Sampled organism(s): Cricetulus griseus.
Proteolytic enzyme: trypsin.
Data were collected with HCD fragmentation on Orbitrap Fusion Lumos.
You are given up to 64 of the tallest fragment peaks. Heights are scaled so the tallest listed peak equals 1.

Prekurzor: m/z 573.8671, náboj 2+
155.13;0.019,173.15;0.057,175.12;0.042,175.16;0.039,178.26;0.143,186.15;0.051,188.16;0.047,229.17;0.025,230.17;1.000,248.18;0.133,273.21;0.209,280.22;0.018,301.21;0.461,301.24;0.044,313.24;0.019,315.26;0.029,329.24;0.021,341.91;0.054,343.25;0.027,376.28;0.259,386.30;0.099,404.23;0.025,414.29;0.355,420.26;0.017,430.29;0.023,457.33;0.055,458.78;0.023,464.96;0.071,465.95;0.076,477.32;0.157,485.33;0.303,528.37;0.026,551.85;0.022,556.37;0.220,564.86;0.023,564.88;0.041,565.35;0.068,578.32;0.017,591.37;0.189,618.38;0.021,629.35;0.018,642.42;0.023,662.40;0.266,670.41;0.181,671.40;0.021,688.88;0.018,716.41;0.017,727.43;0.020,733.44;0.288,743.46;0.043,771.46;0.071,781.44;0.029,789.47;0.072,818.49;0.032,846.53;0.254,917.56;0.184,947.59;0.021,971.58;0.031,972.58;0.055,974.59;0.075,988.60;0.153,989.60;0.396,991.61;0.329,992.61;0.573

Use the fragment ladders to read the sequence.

The precursor has m/z 573.8671 and charge 2+, which gives a neutral mass of 1145.720 Da.

Start at 19.018 (water plus a proton) and follow the y series from the C-terminus:
y1 376.28: +357.26 = K(+229.16)
y2 477.32: +101.04 = T
y3 591.37: +114.05 = N
y4 662.40: +71.03 = A
y5 733.44: +71.04 = A
y6 846.53: +113.09 = L/I
Step from the last y ion to MH+: 300.20 = A with the terminal +229.16

b-ion ladder, read starting at the N-terminus, from a single proton (1.007):
b1 301.21: +300.20 = A with the terminal +229.16
b2 414.29: +113.08 = L/I
b3 485.33: +71.04 = A
b4 556.37: +71.04 = A
b5 670.41: +114.04 = N
b6 771.46: +101.05 = T
End of the b ladder to MH+ - H2O: 357.26 = K(+229.16)

Calculated mass 1145.717 Da; matched peptide (+229.16)-ALAANTK(+229.16). The steps do not tell L from I, so the letters chosen there are not shown by the ladders.

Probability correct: 0.99
Ions assigned:
mz,ion
376.28,y1
477.32,y2
591.37,y3
662.40,y4
733.44,y5
846.53,y6
301.21,b1
414.29,b2
485.33,b3
556.37,b4
670.41,b5
771.46,b6
716.41,y5-NH3
273.21,a1
386.30,a2
457.33,a3
528.37,a4
642.42,a5
743.46,a6
564.86,precursor-H2O 2+
565.35,precursor-NH3 2+
230.17,whole tag